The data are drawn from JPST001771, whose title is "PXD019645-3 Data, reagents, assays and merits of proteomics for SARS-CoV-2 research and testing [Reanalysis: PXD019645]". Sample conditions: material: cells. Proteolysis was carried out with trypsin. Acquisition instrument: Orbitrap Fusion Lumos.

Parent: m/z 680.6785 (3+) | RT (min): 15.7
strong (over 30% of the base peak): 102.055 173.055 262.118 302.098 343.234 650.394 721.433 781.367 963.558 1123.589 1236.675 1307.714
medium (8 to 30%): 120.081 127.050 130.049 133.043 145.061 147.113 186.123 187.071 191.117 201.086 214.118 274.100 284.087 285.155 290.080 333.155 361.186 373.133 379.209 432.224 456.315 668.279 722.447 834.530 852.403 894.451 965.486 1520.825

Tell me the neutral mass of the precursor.
Mass (neutral) 2039.014 Da, computed as (m/z − 1.00728) × 3.

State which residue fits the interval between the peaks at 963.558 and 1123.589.
Difference 160.031, in line with cysteine (C) with carbamidomethylation (residue mass 160.031).

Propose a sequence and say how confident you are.
DGEAFNVALC(cam)ELAGHLPVK
ID confidence: almost certain, 99%

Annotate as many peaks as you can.
1307.714 [y12], 1123.589 [y10], 302.098 [b3], 1236.675 [y11], 343.234 [y3], 173.055 [b2], 963.558 [y9], 262.118 [FN internal], 650.394 [y6], 102.055 [immonium E], 721.433 [y7], 120.081 [immonium F], 186.123 [NV-CO internal], 284.087 [b3-H2O], 145.061 [a2], 285.155 [NVA internal], 214.118 [NV internal], 456.315 [y4], 333.155 [AFN internal], 373.133 [b4], 201.086 [EA internal], 361.186 [FNV internal], 187.071 [GE internal], 432.224 [AFNV internal], 147.113 [y1], 379.209 [LAGH internal], 133.043 [immonium C(cam)], 290.080 [C(cam)E internal], 1520.825 [y14], 274.100 [a3]